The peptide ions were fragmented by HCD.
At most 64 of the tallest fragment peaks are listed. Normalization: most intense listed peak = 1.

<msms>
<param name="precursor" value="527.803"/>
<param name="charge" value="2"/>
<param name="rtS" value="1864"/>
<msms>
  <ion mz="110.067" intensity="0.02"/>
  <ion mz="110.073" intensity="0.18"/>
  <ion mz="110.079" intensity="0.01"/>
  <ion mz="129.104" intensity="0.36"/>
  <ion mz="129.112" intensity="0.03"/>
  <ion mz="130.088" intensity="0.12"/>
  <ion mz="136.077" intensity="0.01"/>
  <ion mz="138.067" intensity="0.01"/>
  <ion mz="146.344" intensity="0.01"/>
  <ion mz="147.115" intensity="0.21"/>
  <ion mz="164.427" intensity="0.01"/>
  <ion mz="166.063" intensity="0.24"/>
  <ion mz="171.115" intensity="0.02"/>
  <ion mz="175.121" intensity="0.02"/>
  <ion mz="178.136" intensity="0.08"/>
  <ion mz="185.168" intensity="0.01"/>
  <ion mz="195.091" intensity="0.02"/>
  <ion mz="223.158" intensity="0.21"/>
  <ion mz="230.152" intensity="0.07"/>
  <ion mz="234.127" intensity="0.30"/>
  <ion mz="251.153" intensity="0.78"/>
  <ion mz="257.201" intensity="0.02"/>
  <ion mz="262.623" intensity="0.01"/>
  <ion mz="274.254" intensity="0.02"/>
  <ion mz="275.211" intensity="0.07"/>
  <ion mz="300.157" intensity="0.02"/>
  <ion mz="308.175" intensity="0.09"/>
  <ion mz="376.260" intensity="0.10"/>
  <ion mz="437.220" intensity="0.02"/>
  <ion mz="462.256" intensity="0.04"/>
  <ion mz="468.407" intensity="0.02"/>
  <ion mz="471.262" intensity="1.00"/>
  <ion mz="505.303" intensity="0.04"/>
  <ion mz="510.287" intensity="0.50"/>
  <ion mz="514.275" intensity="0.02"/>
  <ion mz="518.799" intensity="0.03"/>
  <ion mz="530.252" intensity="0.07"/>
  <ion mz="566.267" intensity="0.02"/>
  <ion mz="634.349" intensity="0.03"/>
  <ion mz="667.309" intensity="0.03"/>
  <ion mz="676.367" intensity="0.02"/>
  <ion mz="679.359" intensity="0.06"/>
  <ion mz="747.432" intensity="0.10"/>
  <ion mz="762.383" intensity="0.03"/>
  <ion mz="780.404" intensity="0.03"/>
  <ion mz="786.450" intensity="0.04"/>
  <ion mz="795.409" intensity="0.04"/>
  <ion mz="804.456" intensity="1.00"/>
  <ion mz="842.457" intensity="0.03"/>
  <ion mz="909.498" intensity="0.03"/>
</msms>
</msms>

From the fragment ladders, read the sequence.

Precursor neutral mass is 1053.591 Da (m/z 527.803, charge state 2+).

Reading the y ions from the C-terminus, with water plus a proton (19.018) as the start:
y1 147.115: +128.097 = K
y2 275.211: +128.096 = K
y3 376.260: +101.049 = T
y4 505.303: +129.043 = E
y5 634.349: +129.046 = E
y6 747.432: +113.083 = L/I
y7 804.456: +57.024 = G
Delta mass, final y ion to intact peptide (MH+): 250.14 = a gap that may be H + L/I (this step gives no order)

b ions read from the N-terminal end; the starting point is a proton (1.007):
b2 251.153: +250.146 = a gap that may be H + L/I (this step gives no order)
b3 308.175: +57.022 = G
b(n) 780.404: +472.229 = residues left unassigned
Last b ion to MH+ minus water: 256.18 = perhaps K + K

Partial sequence: <gap 250.146>GLEETKK. Read L as L or I.

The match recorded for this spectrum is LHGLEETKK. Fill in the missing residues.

LH weighs 250.143, for the gap of 250.146.
Peptide mass: 1053.582 Da (calculated).

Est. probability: 99%
Ion assignments:
- 147.115: y1 +K
- 275.211: y2 +K
- 376.260: y3 +T
- 505.303: y4 +E
- 634.349: y5 +E
- 747.432: y6 +L
- 804.456: y7 +G
- 471.262: y8++ +H
- 251.153: b2 +LH
- 308.175: b3 +G
- 780.404: b7
- 129.104: y1-H2O
- 130.088: y1-NH3
- 257.201: y2-H2O
- 786.450: y7-H2O
- 462.256: y8-H2O++
- 762.383: b7-H2O
- 223.158: a2
- 518.799: precursor-H2O++
- 171.115: int GL
- 195.091: int HG
- 230.152: int TK
- 300.157: int GLE
- 437.220: int HGLE
- 110.073: imm. H